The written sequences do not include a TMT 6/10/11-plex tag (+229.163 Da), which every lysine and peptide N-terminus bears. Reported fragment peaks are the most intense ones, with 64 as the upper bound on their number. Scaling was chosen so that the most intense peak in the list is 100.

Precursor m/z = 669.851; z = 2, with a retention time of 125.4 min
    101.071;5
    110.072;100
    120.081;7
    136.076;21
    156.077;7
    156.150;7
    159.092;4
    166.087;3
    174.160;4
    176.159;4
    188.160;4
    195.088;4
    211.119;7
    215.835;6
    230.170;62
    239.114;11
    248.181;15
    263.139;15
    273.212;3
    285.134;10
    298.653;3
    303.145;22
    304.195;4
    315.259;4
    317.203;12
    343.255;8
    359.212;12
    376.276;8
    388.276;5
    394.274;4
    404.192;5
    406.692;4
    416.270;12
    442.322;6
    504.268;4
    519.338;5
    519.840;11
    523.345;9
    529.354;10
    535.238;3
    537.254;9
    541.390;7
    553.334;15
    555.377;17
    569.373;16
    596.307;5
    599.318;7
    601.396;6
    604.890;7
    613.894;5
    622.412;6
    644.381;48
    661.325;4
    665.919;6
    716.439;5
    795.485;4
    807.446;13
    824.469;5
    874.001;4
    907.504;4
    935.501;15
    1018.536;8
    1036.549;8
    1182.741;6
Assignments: 101.071 Q immonium | 110.072 H immonium | 120.081 F immonium | 136.076 Y immonium | 166.087 y1 | 211.119 TH-CO internal | 230.170 tag ion | 239.114 TH internal | 285.134 y2-H2O | 303.145 y2 | 317.203 b1 | 388.276 a2 | 404.192 y3 | 416.270 b2 | 529.354 b3 | 644.381 b4 | 807.446 b5 | 907.504 a6 | 935.501 b6 | 1018.536 b7-H2O | 1036.549 b7
ID: SVIDYQTHF - very high, 99%
Molecular formula: C59[13C]4H92N13[15N]O18
Theoretical neutral mass: 1337.6819 Da
Protein's organism: Homo sapiens
Neutral mass: 1337.687 Da
Cleavage: one end was not made by the enzyme

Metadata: Organism: Homo sapiens. The sample: strain: SK-MEL-28; material: cultured cells; extract: MHC class I immunoprecipitated peptides. The proteins underwent trypsin digestion. Run on Q Exactive HF, fragmented with HCD.